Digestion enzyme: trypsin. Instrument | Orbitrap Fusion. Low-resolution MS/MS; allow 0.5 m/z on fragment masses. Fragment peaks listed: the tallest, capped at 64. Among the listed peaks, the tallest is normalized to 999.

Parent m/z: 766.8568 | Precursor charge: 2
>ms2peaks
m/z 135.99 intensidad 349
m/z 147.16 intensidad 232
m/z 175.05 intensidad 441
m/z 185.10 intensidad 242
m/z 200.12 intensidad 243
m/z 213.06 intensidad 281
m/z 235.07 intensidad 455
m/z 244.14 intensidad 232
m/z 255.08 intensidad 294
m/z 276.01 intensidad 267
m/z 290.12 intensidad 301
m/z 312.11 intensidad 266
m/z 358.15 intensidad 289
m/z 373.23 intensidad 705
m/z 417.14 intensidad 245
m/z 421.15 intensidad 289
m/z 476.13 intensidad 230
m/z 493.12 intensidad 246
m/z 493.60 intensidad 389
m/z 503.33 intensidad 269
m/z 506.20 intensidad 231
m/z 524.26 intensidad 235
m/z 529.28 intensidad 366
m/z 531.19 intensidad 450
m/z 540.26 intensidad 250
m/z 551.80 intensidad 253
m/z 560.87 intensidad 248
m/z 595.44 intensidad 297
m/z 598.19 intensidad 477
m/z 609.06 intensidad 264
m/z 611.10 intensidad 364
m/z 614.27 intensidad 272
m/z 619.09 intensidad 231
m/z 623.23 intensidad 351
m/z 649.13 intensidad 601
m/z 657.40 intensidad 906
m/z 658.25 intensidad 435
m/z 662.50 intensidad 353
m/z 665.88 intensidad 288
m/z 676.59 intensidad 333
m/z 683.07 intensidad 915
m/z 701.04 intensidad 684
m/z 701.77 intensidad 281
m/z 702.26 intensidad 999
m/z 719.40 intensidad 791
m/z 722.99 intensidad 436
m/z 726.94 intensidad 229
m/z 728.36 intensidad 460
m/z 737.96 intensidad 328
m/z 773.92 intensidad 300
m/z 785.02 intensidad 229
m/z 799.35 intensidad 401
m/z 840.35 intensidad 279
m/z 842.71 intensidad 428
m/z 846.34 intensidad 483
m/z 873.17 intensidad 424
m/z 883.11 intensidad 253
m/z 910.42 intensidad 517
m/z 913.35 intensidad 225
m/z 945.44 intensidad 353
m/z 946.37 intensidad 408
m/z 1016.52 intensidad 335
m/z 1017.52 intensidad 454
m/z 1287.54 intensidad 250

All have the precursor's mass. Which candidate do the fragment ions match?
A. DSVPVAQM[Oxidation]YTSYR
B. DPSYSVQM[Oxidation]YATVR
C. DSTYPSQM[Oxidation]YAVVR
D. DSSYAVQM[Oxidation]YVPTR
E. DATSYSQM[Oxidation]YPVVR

D, DSSYAVQM[Oxidation]YVPTR.

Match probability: 99%
Peak labels: imm. Y at 135.99, y1 or a2 at 175.05, b2-H2O at 185.10, y2 at 276.01, b3 at 290.12, y3 at 373.23, b5-H2O at 506.20, b5 at 524.26, b6 at 623.23, y11++ at 665.88, y7 at 910.42